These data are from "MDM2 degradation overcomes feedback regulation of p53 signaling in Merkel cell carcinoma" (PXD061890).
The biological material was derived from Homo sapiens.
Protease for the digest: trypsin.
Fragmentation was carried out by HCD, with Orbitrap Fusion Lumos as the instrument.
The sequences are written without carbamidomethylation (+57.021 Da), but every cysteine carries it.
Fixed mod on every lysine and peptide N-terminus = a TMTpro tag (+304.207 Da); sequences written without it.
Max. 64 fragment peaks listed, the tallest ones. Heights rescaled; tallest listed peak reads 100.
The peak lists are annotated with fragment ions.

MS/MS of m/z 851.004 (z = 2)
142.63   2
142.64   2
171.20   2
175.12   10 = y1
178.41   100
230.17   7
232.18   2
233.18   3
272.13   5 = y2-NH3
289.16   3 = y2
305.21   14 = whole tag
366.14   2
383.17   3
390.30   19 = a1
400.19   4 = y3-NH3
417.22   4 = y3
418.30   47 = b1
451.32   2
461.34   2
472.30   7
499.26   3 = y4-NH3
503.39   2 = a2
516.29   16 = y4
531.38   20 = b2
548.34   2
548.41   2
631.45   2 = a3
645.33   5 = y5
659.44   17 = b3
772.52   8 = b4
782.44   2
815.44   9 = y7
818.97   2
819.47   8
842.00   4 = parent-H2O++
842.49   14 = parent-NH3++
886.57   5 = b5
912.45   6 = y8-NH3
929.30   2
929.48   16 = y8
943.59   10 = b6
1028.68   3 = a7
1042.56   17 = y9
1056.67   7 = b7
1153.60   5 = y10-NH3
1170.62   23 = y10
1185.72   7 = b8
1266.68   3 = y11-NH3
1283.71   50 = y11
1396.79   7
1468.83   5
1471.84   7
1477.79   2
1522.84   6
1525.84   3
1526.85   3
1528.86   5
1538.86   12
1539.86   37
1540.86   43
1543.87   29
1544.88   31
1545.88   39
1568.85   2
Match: IIQINGIEVQNR
Conf.: very high
PTMs: only the fixed ones; Formula: C68[13C]7H130N20[15N]2O22; Matched intensity: 49%; Bonds covered: 11 of 11; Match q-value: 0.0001; Protein match: E3 ubiquitin-protein ligase PDZRN3 (PDZRN3, Q9UPQ7); Taxon: Homo sapiens